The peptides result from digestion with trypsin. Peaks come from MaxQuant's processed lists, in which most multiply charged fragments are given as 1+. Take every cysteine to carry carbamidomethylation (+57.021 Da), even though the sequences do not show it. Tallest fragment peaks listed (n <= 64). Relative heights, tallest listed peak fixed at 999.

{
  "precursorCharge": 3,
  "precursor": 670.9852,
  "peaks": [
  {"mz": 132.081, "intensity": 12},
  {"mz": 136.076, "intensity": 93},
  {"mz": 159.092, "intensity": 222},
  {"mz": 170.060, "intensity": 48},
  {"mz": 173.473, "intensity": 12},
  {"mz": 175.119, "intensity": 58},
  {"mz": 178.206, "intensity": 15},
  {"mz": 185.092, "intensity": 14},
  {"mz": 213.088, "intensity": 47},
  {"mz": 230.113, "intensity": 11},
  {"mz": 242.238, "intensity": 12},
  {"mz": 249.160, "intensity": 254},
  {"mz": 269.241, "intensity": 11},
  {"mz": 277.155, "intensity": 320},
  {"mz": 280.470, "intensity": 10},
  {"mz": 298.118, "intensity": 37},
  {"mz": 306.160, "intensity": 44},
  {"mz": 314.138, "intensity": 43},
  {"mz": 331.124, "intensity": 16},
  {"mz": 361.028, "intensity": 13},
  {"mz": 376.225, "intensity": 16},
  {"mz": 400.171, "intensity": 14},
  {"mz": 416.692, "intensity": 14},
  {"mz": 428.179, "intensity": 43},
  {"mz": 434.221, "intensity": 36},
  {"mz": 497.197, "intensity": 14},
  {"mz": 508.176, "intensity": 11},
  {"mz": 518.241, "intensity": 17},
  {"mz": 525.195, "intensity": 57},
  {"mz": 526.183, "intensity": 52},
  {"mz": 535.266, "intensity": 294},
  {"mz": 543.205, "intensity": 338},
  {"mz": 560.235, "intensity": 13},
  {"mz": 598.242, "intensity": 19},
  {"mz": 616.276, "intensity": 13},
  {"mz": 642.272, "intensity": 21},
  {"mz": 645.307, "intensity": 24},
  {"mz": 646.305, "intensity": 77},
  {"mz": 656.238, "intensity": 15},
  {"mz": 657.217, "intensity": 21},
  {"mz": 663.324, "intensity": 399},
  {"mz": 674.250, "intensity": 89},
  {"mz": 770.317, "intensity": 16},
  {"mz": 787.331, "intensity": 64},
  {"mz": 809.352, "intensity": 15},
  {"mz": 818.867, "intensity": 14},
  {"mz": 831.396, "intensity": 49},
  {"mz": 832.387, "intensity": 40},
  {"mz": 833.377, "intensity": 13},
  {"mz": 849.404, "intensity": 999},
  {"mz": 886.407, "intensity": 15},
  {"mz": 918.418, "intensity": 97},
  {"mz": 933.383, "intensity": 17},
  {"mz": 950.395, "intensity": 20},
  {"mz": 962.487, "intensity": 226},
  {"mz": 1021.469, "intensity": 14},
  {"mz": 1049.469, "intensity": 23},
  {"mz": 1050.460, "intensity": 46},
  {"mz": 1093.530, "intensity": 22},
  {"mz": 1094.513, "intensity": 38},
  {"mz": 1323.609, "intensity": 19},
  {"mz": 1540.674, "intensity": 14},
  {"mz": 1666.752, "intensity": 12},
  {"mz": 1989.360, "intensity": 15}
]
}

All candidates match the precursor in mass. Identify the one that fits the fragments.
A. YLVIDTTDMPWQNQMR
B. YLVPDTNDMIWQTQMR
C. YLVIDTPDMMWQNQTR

Answer: B
Counting the matched b and y ions gives 5 for A, 12 for B and 3 for C.

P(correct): 99%
Fragment matches: 849.404 y6; 663.324 y5; 543.205 internal PDTND; 277.155 b2; 535.266 y4; 249.160 a2; 962.487 y7; 159.092 immonium W; 918.418 b8; 136.076 immonium Y; 674.250 internal PDTNDM; 646.305 y5-NH3; 175.119 y1; 831.396 y6-H2O; 213.088 internal PD; 306.160 y2; 428.179 internal PDTN; 434.221 y3; 1049.469 b9; 1093.530 y8; 518.241 y4-NH3; 331.124 internal DTN; 376.225 b3; 185.092 internal PD-CO; 1021.469 a9; 416.692 y6-NH3++; 230.113 internal QT